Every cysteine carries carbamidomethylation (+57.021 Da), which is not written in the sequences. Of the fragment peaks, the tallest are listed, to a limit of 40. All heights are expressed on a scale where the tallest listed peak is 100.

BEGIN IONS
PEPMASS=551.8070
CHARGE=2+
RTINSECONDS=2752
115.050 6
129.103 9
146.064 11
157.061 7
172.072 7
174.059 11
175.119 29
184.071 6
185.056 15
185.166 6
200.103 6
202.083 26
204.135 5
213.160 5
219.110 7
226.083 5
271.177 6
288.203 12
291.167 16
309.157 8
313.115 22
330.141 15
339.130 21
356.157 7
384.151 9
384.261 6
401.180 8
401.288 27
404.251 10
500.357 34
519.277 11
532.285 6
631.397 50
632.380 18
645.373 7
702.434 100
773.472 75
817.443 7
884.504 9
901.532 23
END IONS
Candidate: SNQAAMVLIR (prob. 99%)
Theoretical neutral mass: 1101.5965 Da
Bond coverage: 8 of 9
From protein: FAST kinase domain-containing protein 4 (TBRG4, Q969Z0)
Protein positions: 97-106
Species: Homo sapiens
Peak identities: 175.119 is y_1, 288.203 is y_2, 401.288 is y_3, 500.357 is y_4, 631.397 is y_5, 702.434 is y_6, 773.472 is y_7, 901.532 is y_8, 202.083 is b_2, 330.141 is b_3, 401.180 is b_4, 271.177 is y_2-NH3, 384.261 is y_3-NH3, 884.504 is y_8-NH3, 184.071 is b_2-H2O, 185.056 is b_2-NH3, 313.115 is b_3-NH3, 384.151 is b_4-NH3, 185.166 is int(VL-CO), 200.103 is int(QA), 213.160 is int(VL)

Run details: The sample was obtained from Homo sapiens. MS2 fragmentation method: HCD.